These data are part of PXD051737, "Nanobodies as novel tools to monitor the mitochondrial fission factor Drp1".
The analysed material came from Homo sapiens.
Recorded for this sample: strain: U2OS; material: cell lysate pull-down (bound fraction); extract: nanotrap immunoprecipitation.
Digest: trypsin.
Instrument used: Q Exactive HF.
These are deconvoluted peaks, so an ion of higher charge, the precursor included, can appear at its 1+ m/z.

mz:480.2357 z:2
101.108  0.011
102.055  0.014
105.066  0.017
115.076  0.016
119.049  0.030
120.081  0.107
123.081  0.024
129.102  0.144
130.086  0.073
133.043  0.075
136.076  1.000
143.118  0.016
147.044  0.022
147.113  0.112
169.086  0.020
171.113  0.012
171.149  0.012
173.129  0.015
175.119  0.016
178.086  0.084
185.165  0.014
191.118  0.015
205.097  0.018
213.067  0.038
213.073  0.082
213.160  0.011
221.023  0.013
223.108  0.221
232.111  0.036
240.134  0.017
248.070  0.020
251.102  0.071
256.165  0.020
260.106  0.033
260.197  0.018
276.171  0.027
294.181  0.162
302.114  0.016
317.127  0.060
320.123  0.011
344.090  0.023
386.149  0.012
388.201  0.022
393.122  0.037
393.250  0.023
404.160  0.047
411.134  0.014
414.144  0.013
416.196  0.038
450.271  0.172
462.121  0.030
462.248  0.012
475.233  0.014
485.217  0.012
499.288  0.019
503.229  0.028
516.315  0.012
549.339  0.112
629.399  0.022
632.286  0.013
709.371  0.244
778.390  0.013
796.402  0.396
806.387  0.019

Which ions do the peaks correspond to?
imm(K) (101.108); imm(F) (120.081); y(1)-H2O (129.102); y(1)-NH3 (130.086); imm(C(cam)) (133.043); imm(Y) (136.076); y(1) (147.113); a(2) (223.108); internal-C(+57.02)V-CO (232.111); internal-SC(+57.02) (248.070); b(2) (251.102); internal-VGV (256.165); internal-C(+57.02)V (260.106); y(2)-H2O (276.171); y(2) (294.181); internal-C(+57.02)VG (317.127); b(3)-H2O (393.122); y(3) (393.250); internal-SC(+57.02)VG (404.160); b(3) (411.134); internal-C(+57.02)VGV (416.196); y(4) (450.271); y(5) (549.339); y(6) (709.371); y(7)-H2O (778.390); y(7) (796.402)

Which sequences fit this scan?
YSC(+57.02)VGVFK
Estimated confidence: high, 99%
Next best: -

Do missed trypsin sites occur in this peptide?
Zero missed sites.

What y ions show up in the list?
y1, y2, y3, y4, y5, y6 and y7.

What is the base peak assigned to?
Peak m/z 136.076 -> imm(Y): the immonium ion of tyrosine.